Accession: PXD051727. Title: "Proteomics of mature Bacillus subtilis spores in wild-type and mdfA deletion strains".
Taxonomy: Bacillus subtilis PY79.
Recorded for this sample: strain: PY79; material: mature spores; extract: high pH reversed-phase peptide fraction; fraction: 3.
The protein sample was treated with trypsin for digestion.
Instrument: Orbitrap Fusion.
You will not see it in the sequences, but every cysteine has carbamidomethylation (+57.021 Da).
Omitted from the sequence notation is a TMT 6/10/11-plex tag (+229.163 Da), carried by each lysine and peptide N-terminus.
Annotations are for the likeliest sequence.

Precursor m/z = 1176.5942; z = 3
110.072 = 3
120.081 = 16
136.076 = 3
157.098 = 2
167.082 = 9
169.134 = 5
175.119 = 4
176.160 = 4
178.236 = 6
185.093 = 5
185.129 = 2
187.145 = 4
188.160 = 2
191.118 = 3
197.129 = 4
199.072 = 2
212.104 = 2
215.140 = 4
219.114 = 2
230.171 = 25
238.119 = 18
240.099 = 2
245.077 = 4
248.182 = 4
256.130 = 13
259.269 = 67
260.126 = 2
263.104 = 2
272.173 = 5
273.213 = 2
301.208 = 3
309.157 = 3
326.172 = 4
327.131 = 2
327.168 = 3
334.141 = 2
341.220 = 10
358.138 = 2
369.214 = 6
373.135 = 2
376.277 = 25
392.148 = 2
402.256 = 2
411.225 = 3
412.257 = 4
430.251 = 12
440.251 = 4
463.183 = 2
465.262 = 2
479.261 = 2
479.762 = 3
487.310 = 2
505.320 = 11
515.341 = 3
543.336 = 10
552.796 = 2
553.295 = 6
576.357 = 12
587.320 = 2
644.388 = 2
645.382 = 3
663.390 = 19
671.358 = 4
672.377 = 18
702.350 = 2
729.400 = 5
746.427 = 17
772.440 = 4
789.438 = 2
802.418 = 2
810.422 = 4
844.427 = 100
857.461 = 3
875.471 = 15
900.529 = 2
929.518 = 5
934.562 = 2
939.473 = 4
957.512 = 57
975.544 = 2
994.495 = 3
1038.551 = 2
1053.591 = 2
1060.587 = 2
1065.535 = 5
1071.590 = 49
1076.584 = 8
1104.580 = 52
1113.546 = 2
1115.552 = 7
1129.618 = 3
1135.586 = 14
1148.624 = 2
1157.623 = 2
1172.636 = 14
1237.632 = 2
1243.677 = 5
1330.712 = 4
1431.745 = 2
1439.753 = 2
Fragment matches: 120.08 [immonium F]; 157.10 [int(PS-CO)]; 167.08 [int(PS-H2O)]; 169.13 [int(PV-CO)]; 185.09 [int(PS)]; 185.13 [int(AI)]; 191.12 [int(FA-CO)]; 197.13 [int(PV)]; 219.11 [int(FA)]; 230.17 [intact tag]; 238.12 [int(APS-H2O)]; 245.08 [int(DE)]; 256.13 [int(APS)]; 260.13 [int(SAT)]; 263.10 [int(FD)]; 273.21 [a1]; 301.21 [b1]; 326.17 [int(PVE)]; 327.17 [int(APSA)]; 334.14 [int(AFD)]; 369.21 [int(PSAI)]; 373.14 [int(DEQ)]; 376.28 [y1]; 392.15 [int(FDE)]; 402.26 [a2]; 430.25 [b2]; 440.25 [int(PSAIA)]; 463.18 [int(AFDE)]; 487.31 [y2-H2O]; 505.32 [y2]; 515.34 [a3]; 543.34 [b3]; 576.36 [y3]; 587.32 [int(PSAIAF)]; 644.39 [a4]; 645.38 [y4-H2O]; 663.39 [y4]; 672.38 [b4]; 729.40 [b5]; 746.43 [y5-CH4SO]; 810.42 [y5]; 844.43 [b6]; 875.47 [y6-CH4SO]; 929.52 [a7]; 939.47 [y6]; 957.51 [b7]; 1071.59 [y8-CH4SO]; 1076.58 [a8]; 1104.58 [b8]; 1135.59 [y8]; 1172.64 [y9-CH4SO]; 1243.68 [y10-CH4SO]; 1330.71 [y11-CH4SO]
Assignment: AELEGDIFAPSAIAFDEQSATPVEM[Oxidation]SAEK
Match confidence: 99%
Elemental formula: C149[13C]8H245N33[15N]2O54S
Precursor error: +5.0 ppm
Cleavages seen: 15 of 28
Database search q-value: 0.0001
Taxon: Bacillus subtilis
Residues whose order the peaks leave open: A9-T21, P22-V23